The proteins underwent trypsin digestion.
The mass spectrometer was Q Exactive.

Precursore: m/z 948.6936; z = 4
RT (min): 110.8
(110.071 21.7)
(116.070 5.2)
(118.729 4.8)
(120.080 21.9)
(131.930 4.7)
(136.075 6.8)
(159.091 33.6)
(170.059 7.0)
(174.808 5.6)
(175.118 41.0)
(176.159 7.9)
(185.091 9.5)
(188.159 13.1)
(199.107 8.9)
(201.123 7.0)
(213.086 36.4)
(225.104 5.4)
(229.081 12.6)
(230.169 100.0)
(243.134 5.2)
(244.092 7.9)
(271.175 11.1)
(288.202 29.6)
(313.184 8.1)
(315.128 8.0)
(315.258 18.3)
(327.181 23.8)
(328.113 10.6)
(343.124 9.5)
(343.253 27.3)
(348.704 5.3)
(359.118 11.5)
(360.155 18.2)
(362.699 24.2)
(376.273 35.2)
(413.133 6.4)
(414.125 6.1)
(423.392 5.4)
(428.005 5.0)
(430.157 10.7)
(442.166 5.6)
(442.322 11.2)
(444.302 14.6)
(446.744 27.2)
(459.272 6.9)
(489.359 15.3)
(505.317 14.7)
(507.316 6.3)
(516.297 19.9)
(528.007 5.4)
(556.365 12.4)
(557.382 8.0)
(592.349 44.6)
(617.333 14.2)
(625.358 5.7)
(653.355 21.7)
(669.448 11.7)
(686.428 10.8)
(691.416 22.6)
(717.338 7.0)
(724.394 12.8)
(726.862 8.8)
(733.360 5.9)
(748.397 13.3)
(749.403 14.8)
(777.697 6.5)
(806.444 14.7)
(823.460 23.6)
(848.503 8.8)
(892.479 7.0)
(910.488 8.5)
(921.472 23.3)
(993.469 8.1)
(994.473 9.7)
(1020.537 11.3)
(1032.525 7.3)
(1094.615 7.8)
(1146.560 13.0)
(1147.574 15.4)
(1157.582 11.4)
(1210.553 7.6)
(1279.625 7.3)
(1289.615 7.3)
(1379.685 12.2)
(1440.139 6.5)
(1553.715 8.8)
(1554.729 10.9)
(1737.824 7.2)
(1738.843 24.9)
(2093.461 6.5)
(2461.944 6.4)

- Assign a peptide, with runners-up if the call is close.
  - [+229.1629]-ASAGHAVSIAQDDAGADDWETDPDFVN[+0.9840]DVSEK[+229.1629] - 0.99

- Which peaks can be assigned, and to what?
  110.071 [H immonium]; 120.080 [F immonium]; 159.091 [W immonium]; 230.169 [intact tag]; 244.092 [DAG internal]; 313.184 [IAQ internal]; 315.128 [AQD internal]; 327.181 [b5^2+]; 328.113 [DPD internal]; 359.118 [QDD internal]; 360.155 [PDF internal]; 362.699 [b6^2+]; 376.273 [y1]; 430.157 [AQDD internal]; 446.744 [b8-H2O^2+]; 459.272 [b3]; 505.317 [y2]; 516.297 [b4]; 592.349 [y3]; 625.358 [a5]; 653.355 [b5]; 691.416 [y4]; 724.394 [b6]; 726.862 [b13^2+]; 806.444 [y5]; 823.460 [b7]; 892.479 [b8-H2O]; 910.488 [b8]; 921.472 [y6]; 1020.537 [y7]; 1094.615 [b10]; 1379.685 [y10]

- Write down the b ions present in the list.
  b3, b4, b5, b6, b7, b8, b10 and b13.

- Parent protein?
  Src substrate cortactin (CTTN, Q14247), residues 4 to 35.

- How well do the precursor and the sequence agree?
  The calculated m/z is 948.6945, so the error is -0.9 ppm.

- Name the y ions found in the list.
  y1, y2, y3, y4, y5, y6, y7 and y10.